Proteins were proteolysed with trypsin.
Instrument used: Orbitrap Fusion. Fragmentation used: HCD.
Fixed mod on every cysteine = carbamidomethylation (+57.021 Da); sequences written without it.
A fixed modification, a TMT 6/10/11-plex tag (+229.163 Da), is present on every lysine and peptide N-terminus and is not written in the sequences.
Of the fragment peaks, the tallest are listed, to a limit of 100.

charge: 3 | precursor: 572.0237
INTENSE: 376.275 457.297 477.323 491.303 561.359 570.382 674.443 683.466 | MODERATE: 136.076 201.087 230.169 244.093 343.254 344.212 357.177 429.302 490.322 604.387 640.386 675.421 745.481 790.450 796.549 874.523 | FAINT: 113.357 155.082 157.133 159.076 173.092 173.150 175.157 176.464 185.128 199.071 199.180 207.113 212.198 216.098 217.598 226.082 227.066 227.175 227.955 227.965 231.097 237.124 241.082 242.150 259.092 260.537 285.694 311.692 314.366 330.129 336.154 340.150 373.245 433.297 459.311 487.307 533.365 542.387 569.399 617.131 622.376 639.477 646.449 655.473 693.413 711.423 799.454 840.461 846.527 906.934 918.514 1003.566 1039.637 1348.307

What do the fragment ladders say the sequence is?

The neutral mass calculated from the precursor m/z 572.0237 and charge 3+ is 1713.049 Da.

Reading the y ions from the C-terminus, with water plus a proton (19.018) as the start:
y1 376.275: +357.257 = K(+229.16)
y2 491.303: +115.028 = D
y3 604.387: +113.084 = L/I
y4 675.421: +71.034 = A
y5 790.450: +115.029 = D
y6 918.514: +128.064 = Q
Step from the last y ion to MH+: 795.54 = unidentified residues

In the b series, reading runs from the N-terminus and begins at a proton (1.007):
b1 344.212: +343.205 = N with the terminal +229.16
b2 457.297: +113.085 = L/I
b3 570.382: +113.085 = L/I
b4 683.466: +113.084 = L/I
b5 796.549: +113.083 = L/I
b7 1039.637: +243.088 = a gap that may be D + Q, or E + N, or G + W (this step gives no order)

The matched peptide is NLILLQDALDK, calculated mass 1713.044 Da. These steps cannot tell L from I.

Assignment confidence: firm, 99%
Interpreted peaks: b4 at 683.47, b3 at 570.38, y1 at 376.28, b2 at 457.30, y2 at 491.30, intact tag at 230.17, y3 at 604.39, y5 at 790.45, b1 at 344.21, b5 at 796.55, int(QD) at 244.09, y4 at 675.42, a2 at 429.30, int(LQD) at 357.18, a3 at 542.39, int(LQ) at 242.15, int(LI-CO) at 199.18, b7 at 1039.64, a4 at 655.47, y6 at 918.51, int(AL-CO) at 157.13, int(LI) at 227.18, int(QD-CO) at 216.10, int(AL) at 185.13